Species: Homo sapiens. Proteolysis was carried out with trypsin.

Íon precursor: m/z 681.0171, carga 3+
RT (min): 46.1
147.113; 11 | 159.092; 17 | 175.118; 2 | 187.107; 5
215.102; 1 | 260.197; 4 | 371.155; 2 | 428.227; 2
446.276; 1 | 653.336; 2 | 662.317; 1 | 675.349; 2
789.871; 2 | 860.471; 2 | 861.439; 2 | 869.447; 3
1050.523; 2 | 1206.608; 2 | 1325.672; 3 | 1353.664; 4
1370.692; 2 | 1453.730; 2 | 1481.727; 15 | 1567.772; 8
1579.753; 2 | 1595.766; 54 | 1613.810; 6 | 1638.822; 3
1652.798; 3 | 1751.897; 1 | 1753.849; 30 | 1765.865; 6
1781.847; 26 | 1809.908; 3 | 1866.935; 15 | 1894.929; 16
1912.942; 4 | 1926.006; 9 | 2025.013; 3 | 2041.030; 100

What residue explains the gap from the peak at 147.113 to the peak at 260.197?
The residue mass of leucine or isoleucine (L/I) is 113.084, which matches the gap of 113.084.

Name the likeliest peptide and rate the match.
  DVGRPQPGRENFQNWLK, 99%

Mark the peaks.
y1 (147.113) | imm W (159.092) | a2 (187.107) | b2 (215.102) | y2 (260.197) | b4 (428.227) | y3 (446.276) | b6 (653.336) | b14-17^2 (789.871) | a12 (1325.672) | b12 (1353.664) | y11-18 (1370.692) | a13 (1453.730) | b13 (1481.727) | a14 (1567.772) | b14 (1595.766) | y13 (1613.810) | y14-18 (1751.897) | a15 (1753.849) | b15 (1781.847) | y15-17 (1809.908) | a16 (1866.935) | b16 (1894.929) | y16 (1926.006) | precursor (2041.030)

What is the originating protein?
Transgelin-2 (TAGLN2, P37802), residues 41 to 57.

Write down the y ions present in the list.
y1, y2, y3, y13 and y16.

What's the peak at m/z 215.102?
It is b2 at m/z 215.102: the first 2 residues (DV), charge 1+.

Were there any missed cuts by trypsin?
The missed-cleavage count is 1, with no cut after R9.